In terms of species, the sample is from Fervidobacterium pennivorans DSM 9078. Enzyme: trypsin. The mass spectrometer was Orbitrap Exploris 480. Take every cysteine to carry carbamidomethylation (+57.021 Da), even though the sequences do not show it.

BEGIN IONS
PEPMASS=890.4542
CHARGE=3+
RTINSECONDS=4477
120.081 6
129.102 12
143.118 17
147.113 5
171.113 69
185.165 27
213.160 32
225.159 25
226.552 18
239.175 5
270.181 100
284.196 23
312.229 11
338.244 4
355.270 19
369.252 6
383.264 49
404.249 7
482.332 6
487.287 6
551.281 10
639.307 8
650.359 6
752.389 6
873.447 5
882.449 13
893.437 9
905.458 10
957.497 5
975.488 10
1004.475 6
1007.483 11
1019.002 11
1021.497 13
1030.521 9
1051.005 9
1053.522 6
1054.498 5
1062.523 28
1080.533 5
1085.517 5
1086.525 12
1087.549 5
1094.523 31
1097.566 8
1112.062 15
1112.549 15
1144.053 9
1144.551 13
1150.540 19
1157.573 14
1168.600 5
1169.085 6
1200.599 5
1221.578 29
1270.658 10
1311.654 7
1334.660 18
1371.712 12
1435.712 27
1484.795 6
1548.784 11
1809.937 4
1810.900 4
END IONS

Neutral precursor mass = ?
Take the m/z, subtract 1.00728, multiply what remains by 3, and you get 2668.341 Da.

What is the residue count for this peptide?
Residue count: 25.

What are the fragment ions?
- 147.11: y1 +K
- 404.25: y3 +KE
- 551.28: y4 +M[Oxidation]
- 650.36: y5 +V
- 893.44: y7 +NE
- 1021.50: y8 +Q
- 1150.54: y9 +E
- 1221.58: y10 +A
- 1334.66: y11 +L
- 1435.71: y12 +T
- 1548.78: y13 +L
- 905.46: y16^2 +GGF
- 1007.48: y18^2 +GM[Oxidation]
- 1051.01: y19^2 +S
- 1094.52: y20^2 +S
- 1144.05: y21^2 +V
- 1200.60: y22^2 +L
- 171.11: b2 +VA
- 270.18: b3 +V
- 383.26: b4 +L
- 482.33: b5 +V
- 129.10: y1-H2O
- 487.29: y4-CH4SO
- 957.50: y8-CH4SO
- 1004.48: y8-NH3
- 1157.57: y10-CH4SO
- 1270.66: y11-CH4SO
- 1371.71: y12-CH4SO
- 1484.80: y13-CH4SO
- 975.49: y18-CH4SO^2
- 1019.00: y19-CH4SO^2
- 1062.52: y20-CH4SO^2
- 1085.52: y20-H2O^2
- 1168.60: y22-CH4SO^2
- 143.12: a2
- 355.27: a4
- 185.17: int. VL-CO
- 213.16: int. VL
- 284.20: int. AVL
- 312.23: int. VLV
- 120.08: imm. F
- 1144.55: y21^2+i

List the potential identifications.
VAVLVSSGM[Oxidation]GGFLTLAEQNEVM[Oxidation]KEK, 0.99

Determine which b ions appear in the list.
b2, b3, b4 and b5.

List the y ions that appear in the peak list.
y1, y3, y4, y5, y7, y8, y9, y10, y11, y12, y13, y16, y18, y19, y20, y21 and y22.

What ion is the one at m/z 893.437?
That's y7 at m/z 893.437, in other words the last 7 residues (NEVMKEK), charge 1+.